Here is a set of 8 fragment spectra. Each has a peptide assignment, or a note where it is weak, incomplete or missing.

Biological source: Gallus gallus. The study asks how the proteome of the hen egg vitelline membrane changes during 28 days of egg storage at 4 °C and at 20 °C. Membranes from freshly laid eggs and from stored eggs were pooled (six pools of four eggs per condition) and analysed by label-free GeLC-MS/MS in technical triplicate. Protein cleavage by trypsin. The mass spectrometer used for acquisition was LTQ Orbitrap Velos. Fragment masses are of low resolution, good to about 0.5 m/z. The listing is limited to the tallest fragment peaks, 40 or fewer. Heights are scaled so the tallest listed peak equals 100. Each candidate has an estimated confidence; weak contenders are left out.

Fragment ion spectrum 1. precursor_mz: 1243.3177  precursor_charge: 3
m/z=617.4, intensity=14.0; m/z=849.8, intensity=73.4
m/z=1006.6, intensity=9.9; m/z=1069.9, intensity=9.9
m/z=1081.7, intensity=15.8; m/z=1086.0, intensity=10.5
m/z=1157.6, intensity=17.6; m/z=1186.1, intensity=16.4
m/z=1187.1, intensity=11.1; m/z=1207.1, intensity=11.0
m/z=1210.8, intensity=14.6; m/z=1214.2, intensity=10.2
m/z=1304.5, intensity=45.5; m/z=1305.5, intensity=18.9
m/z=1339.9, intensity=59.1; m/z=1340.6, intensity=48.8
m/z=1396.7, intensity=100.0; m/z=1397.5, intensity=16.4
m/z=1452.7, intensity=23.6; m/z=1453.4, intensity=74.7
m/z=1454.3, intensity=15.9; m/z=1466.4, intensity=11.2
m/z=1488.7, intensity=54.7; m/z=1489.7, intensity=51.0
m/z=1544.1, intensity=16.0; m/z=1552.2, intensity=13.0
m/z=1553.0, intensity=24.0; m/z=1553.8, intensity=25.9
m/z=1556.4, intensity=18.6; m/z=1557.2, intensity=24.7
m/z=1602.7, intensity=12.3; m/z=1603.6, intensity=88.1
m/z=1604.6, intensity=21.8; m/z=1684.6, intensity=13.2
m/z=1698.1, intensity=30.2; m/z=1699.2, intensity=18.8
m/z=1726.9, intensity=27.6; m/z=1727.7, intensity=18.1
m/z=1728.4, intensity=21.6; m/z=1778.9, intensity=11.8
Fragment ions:
  617.4 y5
  1698.1 y14
  1006.6 y17^2
  1304.5 y22^2
  1339.9 y23^2
  1396.7 y24^2
  1452.7 y25^2
  1488.7 y26^2
  1552.2 y27^2
  1602.7 y28^2
  1684.6 y29^2
  1778.9 y31^2
  1186.1 y31^3
  1207.1 b22^2
  1556.4 b28^2
  1726.9 b31^2
  849.8 b16-H2O^2 or y14^2
  1699.2 y14 13C
First choice: ATSTYTQALLAYTFALAKDPQRTQELLDILDEK
Confidence: 0.90
Could also be: -
Mods: none
Theoretical neutral mass: 3726.9356 Da
Mass error: -1.2 ppm
Stretches of unproven order: A1-T2, S3-T4, Y12-L16, A17-D19, P20-R22, T23-D28, I29-D31, E32-K33

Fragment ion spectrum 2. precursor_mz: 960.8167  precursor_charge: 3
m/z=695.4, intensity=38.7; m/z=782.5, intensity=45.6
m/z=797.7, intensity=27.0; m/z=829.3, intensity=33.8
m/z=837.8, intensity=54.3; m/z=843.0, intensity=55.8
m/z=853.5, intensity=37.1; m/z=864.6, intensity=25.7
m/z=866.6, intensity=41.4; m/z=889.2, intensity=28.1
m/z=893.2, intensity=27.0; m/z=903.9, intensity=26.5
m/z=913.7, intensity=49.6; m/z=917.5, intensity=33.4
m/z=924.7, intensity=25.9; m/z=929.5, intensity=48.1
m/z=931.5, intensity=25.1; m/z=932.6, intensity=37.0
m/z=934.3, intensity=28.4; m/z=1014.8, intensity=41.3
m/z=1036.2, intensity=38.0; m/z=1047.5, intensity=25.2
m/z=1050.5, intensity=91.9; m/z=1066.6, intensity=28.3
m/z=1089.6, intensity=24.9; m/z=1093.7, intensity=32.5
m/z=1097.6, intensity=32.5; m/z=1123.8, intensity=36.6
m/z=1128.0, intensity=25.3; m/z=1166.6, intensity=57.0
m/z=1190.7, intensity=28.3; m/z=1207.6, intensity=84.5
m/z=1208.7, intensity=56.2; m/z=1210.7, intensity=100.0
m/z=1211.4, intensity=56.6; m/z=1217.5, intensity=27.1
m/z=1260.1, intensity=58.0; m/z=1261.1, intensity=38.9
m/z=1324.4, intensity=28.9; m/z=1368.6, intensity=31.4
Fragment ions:
  695.4 y6
  782.5 y7
  853.5 y8
  837.8 y16^2
  917.5 y17^2
  1047.5 b9
  1207.6 b10
  1014.8 b18^2
  1050.5 b19^2
  1093.7 b20^2
  1210.7 b22^2
  1260.1 b23^2
  1324.4 b24^2
  1190.7 b10-NH3
  1208.7 b10 13C
First choice: EAILNDDIYC[Carbamidomethyl]PPETAVLLASYAVQSK
Confidence: 0.60
Could also be: -

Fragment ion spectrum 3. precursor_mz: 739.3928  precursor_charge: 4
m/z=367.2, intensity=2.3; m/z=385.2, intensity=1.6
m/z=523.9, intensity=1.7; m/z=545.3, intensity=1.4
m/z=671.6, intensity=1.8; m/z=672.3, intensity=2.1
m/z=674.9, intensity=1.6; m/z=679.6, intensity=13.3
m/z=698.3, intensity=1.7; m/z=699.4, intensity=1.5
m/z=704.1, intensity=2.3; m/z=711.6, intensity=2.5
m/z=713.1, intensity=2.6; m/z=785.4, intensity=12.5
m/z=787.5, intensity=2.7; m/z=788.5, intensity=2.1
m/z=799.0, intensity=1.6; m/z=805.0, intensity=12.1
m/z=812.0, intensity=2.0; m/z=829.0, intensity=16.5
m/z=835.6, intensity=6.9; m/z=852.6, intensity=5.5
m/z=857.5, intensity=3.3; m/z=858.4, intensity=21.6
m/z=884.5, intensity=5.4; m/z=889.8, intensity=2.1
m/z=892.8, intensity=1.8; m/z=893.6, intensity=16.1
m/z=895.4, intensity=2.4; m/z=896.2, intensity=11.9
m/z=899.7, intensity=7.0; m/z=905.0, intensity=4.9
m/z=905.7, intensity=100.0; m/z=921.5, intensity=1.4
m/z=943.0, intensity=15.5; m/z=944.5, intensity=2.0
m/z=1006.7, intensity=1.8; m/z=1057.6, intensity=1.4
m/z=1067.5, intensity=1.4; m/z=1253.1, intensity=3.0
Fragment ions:
  852.6 y16^2
First choice: LKPIAAEVYEHTEGSTTSYYAVAVVKK
Confidence: 0.60
Could also be: -

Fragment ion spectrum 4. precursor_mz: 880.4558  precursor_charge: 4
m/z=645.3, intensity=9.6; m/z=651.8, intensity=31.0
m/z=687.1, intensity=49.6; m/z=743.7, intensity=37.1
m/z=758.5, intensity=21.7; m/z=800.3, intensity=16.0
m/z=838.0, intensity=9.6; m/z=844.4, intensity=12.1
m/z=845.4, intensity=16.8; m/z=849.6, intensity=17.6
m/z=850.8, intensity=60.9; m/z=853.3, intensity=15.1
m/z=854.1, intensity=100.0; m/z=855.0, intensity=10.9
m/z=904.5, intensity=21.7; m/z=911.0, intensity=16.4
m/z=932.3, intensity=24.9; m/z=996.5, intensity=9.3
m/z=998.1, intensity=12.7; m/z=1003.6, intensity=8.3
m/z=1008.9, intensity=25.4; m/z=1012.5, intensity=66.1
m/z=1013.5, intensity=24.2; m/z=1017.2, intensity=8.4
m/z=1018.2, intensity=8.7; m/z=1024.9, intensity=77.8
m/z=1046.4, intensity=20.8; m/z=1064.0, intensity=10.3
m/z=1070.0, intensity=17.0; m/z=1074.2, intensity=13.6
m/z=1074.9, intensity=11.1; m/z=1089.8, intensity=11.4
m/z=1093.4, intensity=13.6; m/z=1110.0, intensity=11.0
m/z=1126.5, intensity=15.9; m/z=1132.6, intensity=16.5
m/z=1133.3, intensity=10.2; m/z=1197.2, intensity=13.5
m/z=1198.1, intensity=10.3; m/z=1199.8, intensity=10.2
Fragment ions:
  687.1 y12^2
  743.7 y13^2
  850.8 y15^2
  932.3 y16^2
  1024.9 y18^2
  1132.6 y20^2
  1197.2 y21^2
  1074.2 b21^2
  1199.8 b24-H2O^2
  996.5 b11-NH3 or y17^2
  1126.5 b12 or y31^3
First choice: AAVAASDLNSLLESEGQYTLLAPTNEAFEKIPR
Confidence: 0.90
Could also be: -
Mods: none
Theoretical neutral mass: 3517.7940 Da
Mass error: +0.0 ppm
Stretches of unproven order: A1-L12, S14-E15, G16-Q17, T19-L20, A22-R33

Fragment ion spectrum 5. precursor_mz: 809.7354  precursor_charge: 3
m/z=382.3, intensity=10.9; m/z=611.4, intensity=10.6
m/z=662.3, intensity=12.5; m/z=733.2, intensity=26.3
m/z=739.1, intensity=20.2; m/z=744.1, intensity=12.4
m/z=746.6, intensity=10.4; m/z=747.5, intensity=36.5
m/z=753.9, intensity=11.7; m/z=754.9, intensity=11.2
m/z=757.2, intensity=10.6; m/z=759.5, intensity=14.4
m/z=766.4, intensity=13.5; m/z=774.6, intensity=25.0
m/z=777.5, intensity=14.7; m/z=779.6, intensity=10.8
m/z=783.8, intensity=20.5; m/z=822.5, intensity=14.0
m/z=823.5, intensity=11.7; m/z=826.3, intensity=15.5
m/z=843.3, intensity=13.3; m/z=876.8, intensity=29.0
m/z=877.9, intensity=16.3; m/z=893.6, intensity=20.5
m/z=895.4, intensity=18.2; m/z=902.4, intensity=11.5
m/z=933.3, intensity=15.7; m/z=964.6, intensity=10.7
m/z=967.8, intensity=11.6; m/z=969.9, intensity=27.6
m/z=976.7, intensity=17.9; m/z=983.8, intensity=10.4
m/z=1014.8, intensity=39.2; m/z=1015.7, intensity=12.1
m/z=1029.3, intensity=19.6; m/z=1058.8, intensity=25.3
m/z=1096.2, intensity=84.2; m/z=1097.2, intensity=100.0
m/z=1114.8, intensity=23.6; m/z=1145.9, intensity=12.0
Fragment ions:
  822.5 y7
  893.6 y8
  733.2 y13^2
  826.3 y15^2
  876.8 y16^2
  933.3 y17^2
  1014.8 y18^2
  1096.2 y19^2
  1145.9 y20^2
  777.5 b6
  382.3 b3-H2O
First choice: HVYYITGETKDQVANSAFVER
Confidence: 0.90
Could also be: -
Mods: none
Theoretical neutral mass: 2426.1866 Da
Mass error: -0.9 ppm
Stretches of unproven order: G7-E8, T9-V13, N15-R21

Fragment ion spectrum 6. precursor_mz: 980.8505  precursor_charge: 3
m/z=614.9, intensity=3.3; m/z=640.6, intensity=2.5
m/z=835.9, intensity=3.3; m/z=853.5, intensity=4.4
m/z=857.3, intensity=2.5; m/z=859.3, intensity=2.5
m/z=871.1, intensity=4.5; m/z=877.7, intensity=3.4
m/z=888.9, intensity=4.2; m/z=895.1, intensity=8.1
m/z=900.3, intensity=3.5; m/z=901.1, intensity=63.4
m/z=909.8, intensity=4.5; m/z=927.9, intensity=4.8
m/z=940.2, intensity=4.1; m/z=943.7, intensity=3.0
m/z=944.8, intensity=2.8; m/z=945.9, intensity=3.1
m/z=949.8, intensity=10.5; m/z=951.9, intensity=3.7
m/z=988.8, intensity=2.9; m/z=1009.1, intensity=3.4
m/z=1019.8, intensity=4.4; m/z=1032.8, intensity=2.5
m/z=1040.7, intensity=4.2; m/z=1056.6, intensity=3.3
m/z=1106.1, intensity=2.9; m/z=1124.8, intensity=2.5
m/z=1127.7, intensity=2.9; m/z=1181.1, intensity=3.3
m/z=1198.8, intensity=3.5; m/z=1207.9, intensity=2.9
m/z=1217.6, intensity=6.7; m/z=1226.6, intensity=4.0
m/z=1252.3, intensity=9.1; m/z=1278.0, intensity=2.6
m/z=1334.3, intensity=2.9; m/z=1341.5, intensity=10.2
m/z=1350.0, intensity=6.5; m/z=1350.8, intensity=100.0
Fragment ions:
  877.7 y8
  1040.7 y9
  1127.7 y10
  1181.1 y21^2
  1252.3 y23^2
  1341.5 y25-H2O^2 or y25-NH3^2
First choice: LKPVAAEVYEHTEGSTTSYYAVAVVKK
Confidence: 0.90
Could also be: -
Mods: none
Theoretical neutral mass: 2939.5280 Da
Mass error: +0.6 ppm
Stretches of unproven order: L1-V4, E7-T17, Y20-K27

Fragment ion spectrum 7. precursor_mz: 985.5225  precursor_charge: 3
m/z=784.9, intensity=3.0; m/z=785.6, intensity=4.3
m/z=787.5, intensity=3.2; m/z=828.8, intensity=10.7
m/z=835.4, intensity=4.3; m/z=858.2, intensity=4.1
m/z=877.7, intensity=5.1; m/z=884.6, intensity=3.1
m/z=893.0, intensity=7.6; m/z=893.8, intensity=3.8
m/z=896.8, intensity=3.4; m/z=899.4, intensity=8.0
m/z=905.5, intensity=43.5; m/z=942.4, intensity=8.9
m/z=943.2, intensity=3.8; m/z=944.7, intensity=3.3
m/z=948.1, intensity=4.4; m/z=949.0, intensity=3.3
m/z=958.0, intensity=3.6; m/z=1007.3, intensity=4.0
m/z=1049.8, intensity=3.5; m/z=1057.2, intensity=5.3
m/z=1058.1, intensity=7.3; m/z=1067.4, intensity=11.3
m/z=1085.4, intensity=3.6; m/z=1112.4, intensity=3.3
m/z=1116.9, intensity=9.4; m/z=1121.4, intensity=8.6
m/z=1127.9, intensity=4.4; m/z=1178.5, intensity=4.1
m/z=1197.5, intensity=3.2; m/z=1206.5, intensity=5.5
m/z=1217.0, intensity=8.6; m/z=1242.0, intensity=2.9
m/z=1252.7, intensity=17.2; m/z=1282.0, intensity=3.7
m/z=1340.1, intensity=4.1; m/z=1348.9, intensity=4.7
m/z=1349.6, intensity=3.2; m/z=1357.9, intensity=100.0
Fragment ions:
  877.7 y8
  1067.4 y19^2
  1116.9 y20^2
  1217.0 y22^2
  958.0 b18^2
  1121.4 b20^2
  899.4 y25-H2O^3
  905.5 y25^3 or b17-H2O^2
First choice: LKPIAAEVYEHTEGSTTSYYAVAVVKK
Confidence: 0.90
Could also be: -
Mods: none
Theoretical neutral mass: 2953.5437 Da
Mass error: +0.7 ppm
Stretches of unproven order: L1-A5, A6-E7, Y9-S18, A21-K27

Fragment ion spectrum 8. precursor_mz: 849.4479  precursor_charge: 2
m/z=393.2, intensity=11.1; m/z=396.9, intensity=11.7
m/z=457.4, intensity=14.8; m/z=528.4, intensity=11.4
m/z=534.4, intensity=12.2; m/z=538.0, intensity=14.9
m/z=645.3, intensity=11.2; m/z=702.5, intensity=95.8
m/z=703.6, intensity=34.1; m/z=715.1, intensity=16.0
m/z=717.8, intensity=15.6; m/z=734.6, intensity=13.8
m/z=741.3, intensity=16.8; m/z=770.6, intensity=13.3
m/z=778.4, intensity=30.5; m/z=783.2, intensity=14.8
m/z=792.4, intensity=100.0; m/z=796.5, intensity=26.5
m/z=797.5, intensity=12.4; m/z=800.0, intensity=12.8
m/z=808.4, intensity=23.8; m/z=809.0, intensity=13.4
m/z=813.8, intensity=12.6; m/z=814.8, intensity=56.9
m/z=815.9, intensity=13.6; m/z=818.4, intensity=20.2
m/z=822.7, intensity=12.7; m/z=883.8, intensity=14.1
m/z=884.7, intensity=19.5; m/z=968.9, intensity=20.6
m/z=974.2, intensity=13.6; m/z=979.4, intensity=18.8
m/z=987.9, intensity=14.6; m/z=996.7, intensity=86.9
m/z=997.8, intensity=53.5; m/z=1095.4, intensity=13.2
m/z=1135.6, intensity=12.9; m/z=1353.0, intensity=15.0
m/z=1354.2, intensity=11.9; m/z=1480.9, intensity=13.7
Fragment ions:
  534.4 y6
  702.5 y8
  792.4 y17^2
  457.4 b5
  528.4 b6
  770.6 b8
  883.8 b9
  996.7 b10
  1353.0 b14
  1480.9 b16
  741.3 b16^2
  783.2 y17-H2O^2
  703.6 y8 13C
  997.8 b10 13C
First choice: DGRGAAQNIIPASTGAAK
Confidence: 0.95
Could also be: -
Mods: none
Theoretical neutral mass: 1696.8856 Da
Mass error: -2.6 ppm
Stretches of unproven order: G2-A5, Q7-N8, P11-A12, S13-T14, G15-A16, A17-K18